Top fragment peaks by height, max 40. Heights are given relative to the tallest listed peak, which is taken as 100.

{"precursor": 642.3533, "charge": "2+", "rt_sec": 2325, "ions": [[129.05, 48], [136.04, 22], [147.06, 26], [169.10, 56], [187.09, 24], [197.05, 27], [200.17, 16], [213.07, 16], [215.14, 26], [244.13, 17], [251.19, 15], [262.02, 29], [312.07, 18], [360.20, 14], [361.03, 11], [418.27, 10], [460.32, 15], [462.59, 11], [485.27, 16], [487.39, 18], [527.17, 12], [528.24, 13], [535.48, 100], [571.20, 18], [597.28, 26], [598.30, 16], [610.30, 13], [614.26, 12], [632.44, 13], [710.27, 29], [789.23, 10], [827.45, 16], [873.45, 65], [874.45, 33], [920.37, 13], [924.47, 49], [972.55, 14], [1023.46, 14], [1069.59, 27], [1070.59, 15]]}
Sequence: VDPVYIHLAEK
Estimated confidence: firm
PTMs: none | Elemental formula: C60H94N14O17 | Precursor error: -0.1 ppm | Share of listed intensity explained: 54% | Bonds covered: 7 of 10 | Precursor neutral mass: 1282.692 Da | Stretches of unproven order: V1-D2, L8-E10
Peak labels:
ion	m/z
y1-H2O	129.05
Imm-Y	136.04
y1	147.06
a2	187.09
b2-H2O	197.05
b2	215.14
b3	312.07
y4	460.32
y9²⁺	535.48
y5	597.28
y6	710.27
y7	873.45
y7 13C	874.45
y8	972.55
y9	1069.59
y9 13C	1070.59

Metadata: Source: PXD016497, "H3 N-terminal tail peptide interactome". The material is from Xenopus laevis. Proteins were subjected to digestion with trypsin. How were the spectra acquired? On Orbitrap Fusion, using HCD. Fragment m/z values are accurate only to about 0.5.